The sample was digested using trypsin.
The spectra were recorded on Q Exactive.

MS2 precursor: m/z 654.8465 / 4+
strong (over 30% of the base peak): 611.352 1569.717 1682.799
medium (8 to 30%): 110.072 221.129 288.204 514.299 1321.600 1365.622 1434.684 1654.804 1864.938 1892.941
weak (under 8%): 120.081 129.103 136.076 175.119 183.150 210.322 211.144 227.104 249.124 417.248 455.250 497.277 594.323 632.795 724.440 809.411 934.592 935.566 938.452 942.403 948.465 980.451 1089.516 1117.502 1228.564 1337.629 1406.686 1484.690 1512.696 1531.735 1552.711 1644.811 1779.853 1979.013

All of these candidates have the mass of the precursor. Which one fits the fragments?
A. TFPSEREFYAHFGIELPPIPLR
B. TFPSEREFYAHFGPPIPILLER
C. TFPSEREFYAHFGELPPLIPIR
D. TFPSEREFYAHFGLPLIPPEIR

Answer D: TFPSEREFYAHFGLPLIPPEIR.

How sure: 0.99
Annotation:
110.072 → immonium H
120.081 → immonium F
136.076 → immonium Y
175.119 → y1
183.150 → int. LP-CO
211.144 → int. LP
221.129 → a2
227.104 → int. PE
249.124 → b2
288.204 → y2
417.248 → y3
497.277 → y4-NH3
514.299 → y4
594.323 → y5-NH3
611.352 → y5
724.440 → y6
938.452 → b16-NH3²⁺
1228.564 → b10
1337.629 → a11
1365.622 → b11
1484.690 → a12
1512.696 → b12
1569.717 → b13
1654.804 → a14
1682.799 → b14
1779.853 → b15
1864.938 → a16
1892.941 → b16